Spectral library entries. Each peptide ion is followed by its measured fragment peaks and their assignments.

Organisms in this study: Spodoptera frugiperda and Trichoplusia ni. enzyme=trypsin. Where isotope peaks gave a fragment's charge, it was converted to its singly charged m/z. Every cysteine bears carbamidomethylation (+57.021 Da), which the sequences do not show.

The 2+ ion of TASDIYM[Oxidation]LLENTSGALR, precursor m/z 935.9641
145.097 13 a2
173.092 28 b2
173.129 7
175.118 6 y1
181.097 5
201.124 16 int. DI-CO
227.175 3 int. LL
229.117 4 int. DI
230.080 4
274.104 4 int. ASD
311.105 11 int. YM[Oxidation]
344.164 4
357.141 20 b4-H2O
375.150 32 b4
416.263 4 y4
429.227 3
460.240 11
470.229 5 b5-H2O
503.297 7 y5
604.345 6 y6
718.388 32 y7
798.329 5 b7
829.408 5 y8-H2O
847.429 80 y8
960.510 100 y9
1038.533 4
1056.567 5 y10-NH3
1073.594 80 y10
1125.557 4
1156.634 46 y11-CH4SO
1196.636 18
1197.618 4
1220.637 35 y11
1264.630 5
1277.634 4
1292.633 11
1293.662 7
1319.694 92 y12-CH4SO
1329.635 5
1383.696 51 y12
Match confidence: 99%

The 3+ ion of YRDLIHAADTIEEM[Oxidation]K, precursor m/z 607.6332
129.102 17 y1-H2O
136.199 7
147.113 12 y1
149.045 7
152.829 7
159.077 8 int. AD-CO
160.897 6
178.236 42
187.071 10 int. AD
211.106 8
221.085 8
225.044 9
230.150 9 y2-CH4SO
239.095 13
294.148 13 y2
299.063 10
314.411 9
355.066 11
385.718 31
415.040 9
470.755 13 b8^2+
488.241 10
528.266 71 b9^2+
528.774 28
578.793 31 b10^2+
633.372 9 a5
661.371 100 b5
745.347 9
764.883 12
798.428 94 b6
798.438 12
816.383 11
821.412 11
869.462 52 b7
881.389 12 y7
888.432 13 y8-CH4SO
952.430 12 y8
959.470 16 y9-CH4SO
1138.564 29 b10-H2O
1398.695 25 b12
Match confidence: 99%

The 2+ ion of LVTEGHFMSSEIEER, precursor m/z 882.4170
167.094 4
175.119 14 y1
185.165 16 a2
203.874 4
207.595 3
213.161 13 b2
268.297 4
304.162 14 y2
366.046 4
397.182 6
425.177 6 int. TEGH
529.353 5
609.339 8 a6
632.792 8 y10^2+
637.333 21 b6
661.312 5
762.368 7 y6
776.338 8 y13^2+
776.846 20
805.797 6
849.391 38 y7
980.433 70 y8
1127.502 62 y9
1264.569 15 y10
1321.576 32 y11
1551.670 26 y13
1763.819 100 parent
Match confidence: 99%

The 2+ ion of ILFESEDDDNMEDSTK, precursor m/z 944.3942
120.080 27 imm(F)
122.795 4
130.568 5
131.968 4
150.391 5
157.403 5
163.192 5
199.180 39 a2
227.176 58 b2
233.165 6
249.124 26 int. FE-CO
277.118 24 int. FE
288.548 6
335.192 9 y3
358.210 7
374.242 7 b3
450.220 10 y4
459.219 6
643.354 11
660.381 6
824.343 8 y7
900.430 8
926.437 20
927.487 34
939.364 21 y8
1054.404 9 y9
1169.429 34 y10
1298.482 22 y11
1385.498 100 y12
1496.547 9 y13-H2O
1514.527 28 y13
1661.625 29 y14
Match confidence: 99%